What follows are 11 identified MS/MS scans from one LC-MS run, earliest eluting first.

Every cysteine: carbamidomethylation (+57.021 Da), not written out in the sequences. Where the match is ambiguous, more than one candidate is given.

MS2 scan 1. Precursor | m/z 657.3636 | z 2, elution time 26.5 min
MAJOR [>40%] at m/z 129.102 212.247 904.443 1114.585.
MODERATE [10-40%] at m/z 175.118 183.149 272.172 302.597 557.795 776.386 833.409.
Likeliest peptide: KAPLAGNTIGTDR
Certainty: probable
Elemental formula: C55H96N18O19 | Bonds covered: 5 of 12 | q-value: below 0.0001 | Residues the ladder does not order: K1-A2, P3-L4, N7-D12
Explained peaks:
- 175.12: y_1
- 557.80: y_11++
- 776.39: y_7
- 833.41: y_8
- 904.44: y_9
- 1114.59: y_11

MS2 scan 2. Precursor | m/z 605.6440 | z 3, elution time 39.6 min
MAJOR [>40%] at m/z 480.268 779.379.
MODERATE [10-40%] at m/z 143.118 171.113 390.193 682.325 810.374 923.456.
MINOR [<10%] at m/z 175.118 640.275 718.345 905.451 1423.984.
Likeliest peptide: AVSADHTQLLPSDPAHR
Certainty: probable
Elemental formula: C77H123N25O26 | Bonds covered: 6 of 16 | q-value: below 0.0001 | Residues the ladder does not order: A1-V2, S3-Q8, P11-D13, P14-H16
Explained peaks:
- 143.12: a_2
- 171.11: b_2
- 175.12: y_1
- 390.19: y_7++
- 480.27: y_4
- 779.38: y_7
- 810.37: b_8
- 905.45: b_9-H2O
- 923.46: b_9

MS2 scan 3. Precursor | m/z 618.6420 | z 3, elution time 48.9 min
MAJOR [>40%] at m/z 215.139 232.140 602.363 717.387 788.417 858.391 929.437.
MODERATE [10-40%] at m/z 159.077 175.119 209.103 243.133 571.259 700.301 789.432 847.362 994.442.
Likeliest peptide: DAARSELDAHADALTAAR
Certainty: probable
Elemental formula: C75H124N26O29 | Bonds covered: 6 of 17 | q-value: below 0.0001 | Residues the ladder does not order: D1-D8, A13-A17
Explained peaks:
- 159.08: a_2
- 175.12: y_1
- 209.10: int(AH)
- 215.14: int(LT)
- 243.13: int(EL)
- 602.36: y_6
- 717.39: y_7
- 788.42: y_8
- 858.39: b_8
- 929.44: b_9

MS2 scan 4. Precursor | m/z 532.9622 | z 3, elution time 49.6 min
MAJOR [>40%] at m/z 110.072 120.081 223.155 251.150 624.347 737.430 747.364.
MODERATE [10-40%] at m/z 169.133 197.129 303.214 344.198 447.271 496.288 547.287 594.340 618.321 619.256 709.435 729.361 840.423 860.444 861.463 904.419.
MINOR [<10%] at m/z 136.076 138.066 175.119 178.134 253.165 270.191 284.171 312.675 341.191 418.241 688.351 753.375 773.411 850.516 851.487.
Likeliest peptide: LRPEQLIEAEDRK
Certainty: confident
Elemental formula: C68H117N21O23 | Bonds covered: 9 of 12 | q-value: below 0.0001 | Residues the ladder does not order: L1-R2, P3-E4, R12-K13
Explained peaks:
- 175.12: b_3-H2O++
- 253.17: b_2-NH3
- 270.19: b_2
- 303.21: y_2
- 312.68: b_5++
- 418.24: y_3
- 496.29: b_4
- 547.29: y_4
- 618.32: y_5
- 624.35: b_5
- 709.44: a_6
- 737.43: b_6
- 747.36: y_6
- 850.52: b_7
- 860.44: y_7
Further peaks fit a co-eluting peptide: HIPVFVSETM[+15.9949]VGHK, 3+, precursor 532.94. Ions: b_2 251.15, y_2 284.17, y_3 341.19, b_4 447.27, b_5 594.34, y_8 904.42

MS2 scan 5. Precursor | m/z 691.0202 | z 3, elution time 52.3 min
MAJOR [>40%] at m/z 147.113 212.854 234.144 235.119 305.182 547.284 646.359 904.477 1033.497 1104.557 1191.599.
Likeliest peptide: VGDKFVPHSAEGAAATLDASK
Certainty: probable
Elemental formula: C90H143N25O31 | Bonds covered: 9 of 20 | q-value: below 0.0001 | Residues the ladder does not order: V1-F5, P7-H8, G12-D18
Explained peaks:
- 147.11: y_1
- 234.14: y_2
- 235.12: int(PH)
- 305.18: y_3
- 547.28: b_5
- 646.36: b_6
- 904.48: y_10
- 1033.50: y_11
- 1104.56: y_12
- 1191.60: y_13

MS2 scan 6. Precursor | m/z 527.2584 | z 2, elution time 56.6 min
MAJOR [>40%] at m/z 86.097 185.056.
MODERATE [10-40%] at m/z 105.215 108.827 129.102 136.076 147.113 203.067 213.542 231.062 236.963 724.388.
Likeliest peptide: DDVDYVSIK
Certainty: probable
Elemental formula: C46H72N10O18 | Bonds covered: 3 of 8 | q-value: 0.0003 | Residues the ladder does not order: D4-I8
Explained peaks:
- 86.10: immonium L/I
- 129.10: y_1-H2O
- 136.08: immonium Y
- 147.11: y_1
- 203.07: a_2
- 231.06: b_2
- 724.39: y_6

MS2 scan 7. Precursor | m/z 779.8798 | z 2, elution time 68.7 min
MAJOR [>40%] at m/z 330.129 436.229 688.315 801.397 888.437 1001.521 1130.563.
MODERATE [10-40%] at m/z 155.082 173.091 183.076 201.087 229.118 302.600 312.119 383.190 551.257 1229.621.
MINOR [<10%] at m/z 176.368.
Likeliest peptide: EAEVELSLHDFNR
Certainty: confident
Elemental formula: C67H103N19O24 | Bonds covered: 9 of 12 | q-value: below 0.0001 | Residues the ladder does not order: E1-A2, F11-R13
Explained peaks:
- 173.09: a_2
- 183.08: b_2-H2O
- 201.09: b_2
- 229.12: int(EV)
- 312.12: b_3-H2O
- 330.13: b_3
- 436.23: y_3
- 551.26: y_4
- 688.32: y_5
- 801.40: y_6
- 888.44: y_7
- 1001.52: y_8
- 1130.56: y_9
- 1229.62: y_10

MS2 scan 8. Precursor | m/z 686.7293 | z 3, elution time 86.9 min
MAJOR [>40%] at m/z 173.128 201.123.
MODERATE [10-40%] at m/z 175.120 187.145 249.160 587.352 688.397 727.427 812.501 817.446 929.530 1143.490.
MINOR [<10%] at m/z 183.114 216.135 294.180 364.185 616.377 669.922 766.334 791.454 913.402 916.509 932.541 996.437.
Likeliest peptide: TVYLQDGTLRVPVGATLVR
Certainty: probable
Elemental formula: C92H156N26O27 | Bonds covered: 8 of 18 | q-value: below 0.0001 | Residues the ladder does not order: T1-V2, G7-V11, P12-V13, G14-V18
Explained peaks:
- 173.13: a_2
- 175.12: y_1
- 183.11: b_2-H2O
- 201.12: b_2
- 364.19: b_3
- 616.38: y_6
- 669.92: y_13++
- 727.43: y_14++
- 791.45: y_15++
- 812.50: y_8
- 929.53: y_17++
Further peaks fit a co-eluting peptide: DVLHADDFTEVETPTLTR, 3+, precursor 687.00. Ions: y_5 587.35, y_6 688.40, b_7 766.33, y_7 817.45, b_8 913.40, y_8 916.51, b_10 1143.49

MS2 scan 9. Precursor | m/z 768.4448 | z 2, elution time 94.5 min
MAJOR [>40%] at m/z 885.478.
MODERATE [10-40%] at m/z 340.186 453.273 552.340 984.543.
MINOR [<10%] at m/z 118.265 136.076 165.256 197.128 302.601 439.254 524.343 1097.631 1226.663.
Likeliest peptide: VPLELVPIEAATQR
Certainty: probable
Elemental formula: C69H118N18O21 | Bonds covered: 5 of 13 | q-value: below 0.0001 | Residues the ladder does not order: V1-P2, P7-R14
Explained peaks:
- 197.13: b_2
- 340.19: int(PLE)
- 439.25: b_4
- 453.27: int(PLEL)
- 524.34: a_5
- 552.34: b_5
- 885.48: y_8
- 984.54: y_9
- 1097.63: y_10
- 1226.66: y_11

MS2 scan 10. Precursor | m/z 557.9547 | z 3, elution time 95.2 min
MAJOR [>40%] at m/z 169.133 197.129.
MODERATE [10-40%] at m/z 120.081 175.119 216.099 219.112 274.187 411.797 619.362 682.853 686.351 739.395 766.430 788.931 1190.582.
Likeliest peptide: FAASAAAPWLEAPDVR
Certainty: probable
Elemental formula: C77H114N20O22 | Bonds covered: 4 of 15 | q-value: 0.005 | Residues the ladder does not order: F1-A2, A3-L10, E11-D14
Explained peaks:
- 120.08: immonium F
- 175.12: y_1
- 219.11: b_2
- 274.19: y_2
- 682.85: y_13-H2O++
- 686.35: y_6

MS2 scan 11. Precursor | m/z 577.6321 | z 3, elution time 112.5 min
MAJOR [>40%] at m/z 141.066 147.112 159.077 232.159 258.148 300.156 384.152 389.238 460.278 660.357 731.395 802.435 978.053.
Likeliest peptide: GTDAIDLATAAAAEAIEK
Certainty: probable
Elemental formula: C73H123N19O29 | Bonds covered: 7 of 17 | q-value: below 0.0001 | Residues the ladder does not order: G1-T2, D3-A10, A13-E14, I16-E17
Explained peaks:
- 141.07: b_2-H2O
- 147.11: y_1
- 159.08: b_2
- 258.15: y_2-H2O
- 300.16: int(DAI)
- 389.24: y_3
- 460.28: y_4
- 660.36: y_6
- 731.40: y_7
- 802.44: y_8

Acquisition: Sample: Microbacterium sp. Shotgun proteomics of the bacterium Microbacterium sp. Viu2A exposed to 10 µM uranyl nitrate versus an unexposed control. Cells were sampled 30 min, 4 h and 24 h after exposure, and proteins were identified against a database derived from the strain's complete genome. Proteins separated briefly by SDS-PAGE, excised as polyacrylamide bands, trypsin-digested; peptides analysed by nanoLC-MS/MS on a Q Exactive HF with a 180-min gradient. Experimental condition: strain: Viu2A. Proteins were subjected to digestion with trypsin. Analysis was carried out on Q Exactive HF.